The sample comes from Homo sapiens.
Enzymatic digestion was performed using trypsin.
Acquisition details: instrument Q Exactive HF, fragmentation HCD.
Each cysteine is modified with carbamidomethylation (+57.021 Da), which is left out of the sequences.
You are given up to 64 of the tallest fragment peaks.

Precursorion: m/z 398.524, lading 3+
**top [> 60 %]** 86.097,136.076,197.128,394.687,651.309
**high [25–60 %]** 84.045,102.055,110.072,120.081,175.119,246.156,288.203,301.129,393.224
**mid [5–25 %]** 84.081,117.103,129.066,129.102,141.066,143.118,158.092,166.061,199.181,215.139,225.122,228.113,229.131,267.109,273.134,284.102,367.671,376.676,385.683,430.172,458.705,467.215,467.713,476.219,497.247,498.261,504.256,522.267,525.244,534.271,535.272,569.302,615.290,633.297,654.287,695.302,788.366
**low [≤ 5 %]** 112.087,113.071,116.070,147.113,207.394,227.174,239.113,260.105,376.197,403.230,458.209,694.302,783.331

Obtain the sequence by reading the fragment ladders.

For precursor m/z 398.524 and charge 3+: neutral mass 1192.550 Da.

y ladder (C-terminus first), start = water + proton (19.018):
y1 175.119: +156.101 = R
y2 246.156: +71.037 = A
y3 393.224: +147.068 = F
y4 522.267: +129.043 = E
y5 651.309: +129.042 = E
y6 788.366: +137.057 = H
MH+ minus the last y ion: 405.19 = unidentified residues

From these steps alone: <405.19>HEEFAR.

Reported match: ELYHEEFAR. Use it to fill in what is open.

ELY weighs 405.190, for the gap of 405.19.
Calculated mass 1192.551 Da; observed 1192.550 Da.

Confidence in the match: secure, 99%
Fragment annotation: [(175.119, "y1"), (246.156, "y2"), (393.224, "y3"), (522.267, "y4"), (651.309, "y5"), (788.366, "y6"), (394.687, "y6(2+)"), (476.219, "y7(2+)"), (158.092, "y1-NH3"), (229.131, "y2-NH3"), (376.197, "y3-NH3"), (504.256, "y4-H2O"), (633.297, "y5-H2O"), (385.683, "y6-H2O(2+)"), (467.215, "y7-H2O(2+)"), (225.122, "b2-H2O"), (525.244, "b4-H2O"), (654.287, "b5-H2O"), (783.331, "b6-H2O"), (102.055, "a1"), (215.139, "a2"), (239.113, "internal HE-CO"), (267.109, "internal HE"), (273.134, "internal YH-CO"), (301.129, "internal YH"), (430.172, "internal YHE"), (84.045, "immonium E-H2O"), (86.097, "immonium L/I"), (110.072, "immonium H"), (112.087, "immonium R-NH3"), (120.081, "immonium F"), (136.076, "immonium Y"), (467.713, "y7-H2O(2+) M+1")]